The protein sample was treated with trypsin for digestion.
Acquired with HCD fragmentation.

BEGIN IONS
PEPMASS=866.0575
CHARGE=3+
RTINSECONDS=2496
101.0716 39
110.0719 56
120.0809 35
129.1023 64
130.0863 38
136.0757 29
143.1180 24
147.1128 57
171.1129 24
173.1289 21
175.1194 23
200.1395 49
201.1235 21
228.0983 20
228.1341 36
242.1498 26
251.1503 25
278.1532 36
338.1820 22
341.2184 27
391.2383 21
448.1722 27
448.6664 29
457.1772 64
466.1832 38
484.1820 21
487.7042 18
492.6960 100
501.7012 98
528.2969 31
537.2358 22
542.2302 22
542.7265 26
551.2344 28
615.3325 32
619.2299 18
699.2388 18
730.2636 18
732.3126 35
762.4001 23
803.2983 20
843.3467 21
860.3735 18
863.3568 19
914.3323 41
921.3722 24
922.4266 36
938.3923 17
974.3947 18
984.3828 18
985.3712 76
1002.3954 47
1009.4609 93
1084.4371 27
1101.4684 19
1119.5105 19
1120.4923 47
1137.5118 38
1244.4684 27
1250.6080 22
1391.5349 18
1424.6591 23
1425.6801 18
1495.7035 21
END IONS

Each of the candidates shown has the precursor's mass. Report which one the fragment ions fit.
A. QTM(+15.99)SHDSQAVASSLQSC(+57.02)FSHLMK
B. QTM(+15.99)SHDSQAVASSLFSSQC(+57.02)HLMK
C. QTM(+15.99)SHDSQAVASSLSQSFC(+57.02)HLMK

It is A, QTM(+15.99)SHDSQAVASSLQSC(+57.02)FSHLMK. Counting the matched b and y ions gives 18 for A, 14 for B and 15 for C.

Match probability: 0.99
Peaks accounted for: 147.11 -> y(1) | 278.15 -> y(2) | 391.24 -> y(3) | 528.30 -> y(4) | 615.33 -> y(5) | 762.40 -> y(6) | 922.43 -> y(7) | 1009.46 -> y(8) | 1137.51 -> y(9) | 1250.61 -> y(10) | 1424.66 -> y(12) | 1495.70 -> y(13) | 803.30 -> b(7) | 466.18 -> b(8)^2 | 1002.40 -> b(9) | 501.70 -> b(9)^2 | 1101.47 -> b(10) | 551.23 -> b(10)^2 | 129.10 -> y(1)-18 | 130.09 -> y(1)-17 | 1119.51 -> y(9)-18 | 1120.49 -> y(9)-17 | 699.24 -> b(6)-17 | 914.33 -> b(8)-17 | 457.18 -> b(8)-18^2 | 938.39 -> b(9)-64 | 984.38 -> b(9)-18 | 985.37 -> b(9)-17 | 492.70 -> b(9)-18^2 | 1084.44 -> b(10)-17 | 542.23 -> b(10)-18^2 | 542.73 -> b(10)-17^2 | 101.07 -> a(1) | 974.39 -> a(9) | 143.12 -> internal-AV-28 | 171.11 -> internal-AV | 173.13 -> internal-SL-28 | 201.12 -> internal-SL | 242.15 -> internal-LQ | 251.15 -> internal-HL | 338.18 -> internal-SHL | 110.07 -> Imm-H | 120.08 -> Imm-F